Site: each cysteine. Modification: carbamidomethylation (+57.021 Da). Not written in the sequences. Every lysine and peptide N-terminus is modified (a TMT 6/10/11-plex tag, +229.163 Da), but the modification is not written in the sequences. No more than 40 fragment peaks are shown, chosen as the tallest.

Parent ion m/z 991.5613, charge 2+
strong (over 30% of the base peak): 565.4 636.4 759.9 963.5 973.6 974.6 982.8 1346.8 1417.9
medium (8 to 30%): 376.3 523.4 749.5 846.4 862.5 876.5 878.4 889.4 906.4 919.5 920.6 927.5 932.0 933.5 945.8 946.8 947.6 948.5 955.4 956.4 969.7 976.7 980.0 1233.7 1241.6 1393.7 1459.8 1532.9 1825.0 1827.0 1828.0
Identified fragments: 376.3 is y1, 523.4 is y2, 565.4 is b3, 636.4 is y3, 749.5 is y4, 846.4 is b6, 862.5 is y5, 976.7 is y6, 982.8 is parent-18^2, 1233.7 is b9, 1346.8 is y9, 1417.9 is y10, 1459.8 is b11, 1532.9 is y11
Sequence: GYDAPLCNLILFK
Est. probability: 99%
Alternative assignments: nothing close
Mods: only the fixed ones
Chemical formula: C87[13C]8H150N18[15N]2O23S
Matched intensity: 43%
Bonds covered: 10 of 12
Protein: Long-chain-fatty-acid--CoA ligase 4 (Acsl4, Q9QUJ7)

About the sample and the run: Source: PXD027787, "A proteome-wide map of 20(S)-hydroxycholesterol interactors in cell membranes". Sample source (organism): Mus musculus. Protein cleavage by trypsin. Ions fragmented via CID. Low-resolution MS/MS; allow 0.5 m/z on fragment masses.